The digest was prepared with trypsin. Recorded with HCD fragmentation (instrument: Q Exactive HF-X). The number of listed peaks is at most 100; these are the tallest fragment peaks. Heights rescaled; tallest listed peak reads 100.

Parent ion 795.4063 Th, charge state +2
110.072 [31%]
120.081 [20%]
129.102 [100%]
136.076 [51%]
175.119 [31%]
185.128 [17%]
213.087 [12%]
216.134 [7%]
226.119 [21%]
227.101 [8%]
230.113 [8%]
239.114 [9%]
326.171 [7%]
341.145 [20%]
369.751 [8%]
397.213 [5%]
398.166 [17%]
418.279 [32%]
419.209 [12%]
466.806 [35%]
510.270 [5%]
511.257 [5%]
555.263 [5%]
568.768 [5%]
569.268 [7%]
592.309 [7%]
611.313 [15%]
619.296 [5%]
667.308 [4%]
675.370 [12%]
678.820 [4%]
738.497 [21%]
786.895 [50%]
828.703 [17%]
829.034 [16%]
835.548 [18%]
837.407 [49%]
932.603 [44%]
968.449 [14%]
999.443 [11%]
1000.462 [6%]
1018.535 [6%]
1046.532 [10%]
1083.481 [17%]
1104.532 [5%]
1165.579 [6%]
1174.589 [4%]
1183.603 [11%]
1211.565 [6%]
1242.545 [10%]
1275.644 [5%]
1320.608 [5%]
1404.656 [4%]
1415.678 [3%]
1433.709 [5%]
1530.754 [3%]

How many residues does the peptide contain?
Peptide length = 13 residues.

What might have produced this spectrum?
RISEYAANIFYSR
Reliability: secure
Runners-up: -

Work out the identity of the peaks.
136.08 immonium Y, 786.90 p-17(2+), 175.12 y1, 120.08 immonium F, 398.17 int(FYS), 1165.58 b10, 1018.54 b9, 1433.71 y12, 555.26 y4-17, 1320.61 y11, 1104.53 y9, 1415.68 b12

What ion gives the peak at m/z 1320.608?
m/z 1320.608 = y11; the last 11 residues (SEYAANIFYSR), charge 1+.

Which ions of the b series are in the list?
b9, b10 and b12.

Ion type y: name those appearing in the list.
y1, y9, y11 and y12.

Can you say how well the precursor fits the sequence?
The error is -1.1 ppm relative to the theoretical m/z of 795.4072.